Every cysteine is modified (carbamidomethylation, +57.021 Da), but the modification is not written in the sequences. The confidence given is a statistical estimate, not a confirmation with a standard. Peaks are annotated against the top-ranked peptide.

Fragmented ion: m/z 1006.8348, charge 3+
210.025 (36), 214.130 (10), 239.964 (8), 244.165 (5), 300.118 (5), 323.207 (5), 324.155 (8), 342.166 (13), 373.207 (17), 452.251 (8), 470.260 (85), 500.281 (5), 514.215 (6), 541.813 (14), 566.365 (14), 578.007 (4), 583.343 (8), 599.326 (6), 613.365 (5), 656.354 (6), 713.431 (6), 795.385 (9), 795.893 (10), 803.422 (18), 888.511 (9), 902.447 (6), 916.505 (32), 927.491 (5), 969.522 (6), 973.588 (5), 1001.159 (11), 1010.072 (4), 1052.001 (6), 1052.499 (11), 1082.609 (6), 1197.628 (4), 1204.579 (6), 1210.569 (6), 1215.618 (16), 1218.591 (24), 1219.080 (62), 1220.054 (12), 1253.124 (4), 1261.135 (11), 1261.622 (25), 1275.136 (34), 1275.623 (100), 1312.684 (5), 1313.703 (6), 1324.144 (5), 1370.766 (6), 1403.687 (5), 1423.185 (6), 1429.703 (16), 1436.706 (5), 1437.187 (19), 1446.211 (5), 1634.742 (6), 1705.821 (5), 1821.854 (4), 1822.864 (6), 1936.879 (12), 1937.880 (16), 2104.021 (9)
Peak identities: y3 = 373.207, y4 = 470.260, y5 = 583.343, y8 = 969.522, y9 = 1082.609, y9 2+ = 541.813, y10 = 1197.628, y10 2+ = 599.326, y11 = 1312.684, y13 2+ = 795.385, y15 2+ = 902.447, y18 2+ = 1052.001, b2 = 214.130, b6 = 656.354, b7 = 803.422, b8 = 916.505, b11 = 1215.618, b13 = 1429.703, b16 = 1821.854, b17 = 1936.879, b21 2+ = 1218.591, b22 2+ = 1275.136, b25 2+ = 1436.706, y4-H2O = 452.251, a8 = 888.511, prec-NH3 3+ = 1001.159, int PSD = 300.118, int PPE = 324.155, int IRTE = 500.281, int PSDVD = 514.215, y13 2+ isotope = 795.893, y18 2+ isotope = 1052.499, b16 isotope = 1822.864, b17 isotope = 1937.880
Peptide call: GRPITMFIPSDVDNYDDIRTELPPEK
Est. probability: 0.99
Runners-up: none close
Formula: C133H208N34O44S
Monoisotopic mass: 3017.4804 Da
Share of listed intensity explained: 52%
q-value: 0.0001
Observed mass: 3017.483 Da

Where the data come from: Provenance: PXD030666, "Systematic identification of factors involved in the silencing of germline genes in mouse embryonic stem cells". Species sampled: Mus musculus. Recorded for this sample: material: embryonic stem cells; genotype: Usp7 knockout; treatment: anti-USP7 immunoprecipitation; extract: USP7 immunoprecipitate. Peptides were generated by digestion with trypsin. Instrument = Q Exactive Plus.